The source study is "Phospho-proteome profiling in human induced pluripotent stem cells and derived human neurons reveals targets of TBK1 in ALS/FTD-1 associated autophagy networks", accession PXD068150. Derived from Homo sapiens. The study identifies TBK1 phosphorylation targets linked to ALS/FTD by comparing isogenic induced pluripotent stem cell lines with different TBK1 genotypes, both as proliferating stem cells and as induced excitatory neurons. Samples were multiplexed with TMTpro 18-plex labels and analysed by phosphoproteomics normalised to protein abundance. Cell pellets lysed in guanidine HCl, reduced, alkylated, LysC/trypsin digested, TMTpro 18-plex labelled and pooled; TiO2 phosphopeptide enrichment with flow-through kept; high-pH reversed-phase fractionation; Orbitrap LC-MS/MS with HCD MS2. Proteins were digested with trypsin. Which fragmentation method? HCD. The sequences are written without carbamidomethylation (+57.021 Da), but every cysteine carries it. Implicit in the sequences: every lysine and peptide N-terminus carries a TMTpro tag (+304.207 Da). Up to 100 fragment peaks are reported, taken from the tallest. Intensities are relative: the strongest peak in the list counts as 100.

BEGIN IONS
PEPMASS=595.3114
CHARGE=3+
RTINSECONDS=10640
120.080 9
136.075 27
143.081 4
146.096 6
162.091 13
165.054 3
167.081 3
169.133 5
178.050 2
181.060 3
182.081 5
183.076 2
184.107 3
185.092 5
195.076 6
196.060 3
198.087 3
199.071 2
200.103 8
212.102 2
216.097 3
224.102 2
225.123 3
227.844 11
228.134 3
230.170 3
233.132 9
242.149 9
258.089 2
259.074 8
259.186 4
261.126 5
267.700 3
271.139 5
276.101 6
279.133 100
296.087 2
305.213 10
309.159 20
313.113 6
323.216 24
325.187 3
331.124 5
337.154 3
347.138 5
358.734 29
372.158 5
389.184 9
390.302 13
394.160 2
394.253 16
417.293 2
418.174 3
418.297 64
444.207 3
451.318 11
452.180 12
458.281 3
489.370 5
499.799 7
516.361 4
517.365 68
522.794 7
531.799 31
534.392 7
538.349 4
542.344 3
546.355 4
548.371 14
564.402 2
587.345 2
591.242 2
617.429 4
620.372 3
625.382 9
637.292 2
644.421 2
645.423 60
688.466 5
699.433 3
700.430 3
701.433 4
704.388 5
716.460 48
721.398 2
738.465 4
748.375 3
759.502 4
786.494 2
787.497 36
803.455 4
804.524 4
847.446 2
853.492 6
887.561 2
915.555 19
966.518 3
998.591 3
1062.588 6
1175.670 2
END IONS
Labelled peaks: 136.075 [Y immonium], 143.081 [int AA], 182.081 [y1+], 198.087 [int QS-H2O], 200.103 [int QA], 216.097 [int QS], 228.134 [int VQ], 233.132 [int M[Oxidation]L-CO], 242.149 [int LQ], 261.126 [int M[Oxidation]L], 271.139 [int QAA], 276.101 [int QM[Oxidation]], 279.133 [y2+], 305.213 [whole tag], 313.113 [int QSD-H2O], 331.124 [int QSD], 347.138 [int AQM[Oxidation]], 389.184 [int QM[Oxidation]L], 390.302 [a1+], 394.160 [y3+], 418.174 [int AAQM[Oxidation]], 418.297 [b1+], 444.207 [int LQSD], 489.370 [a2+], 517.365 [b2+], 591.242 [y5-H2O+], 617.429 [a3+], 645.423 [b3+], 688.466 [a4+], 699.433 [b4-NH3+], 716.460 [b4+], 759.502 [a5+], 787.497 [b5+], 887.561 [a6+], 915.555 [b6+], 998.591 [b7-CH4SO+], 1062.588 [b7+], 1175.670 [b8+]
Potential peptides:
  LVQAAQM[Oxidation]LQSDPY (very strong)
PTMs: oxidation on M7
Share of listed intensity explained: 60%
Cleavages seen: 11 of 12
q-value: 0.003
Specificity: one end was not made by the enzyme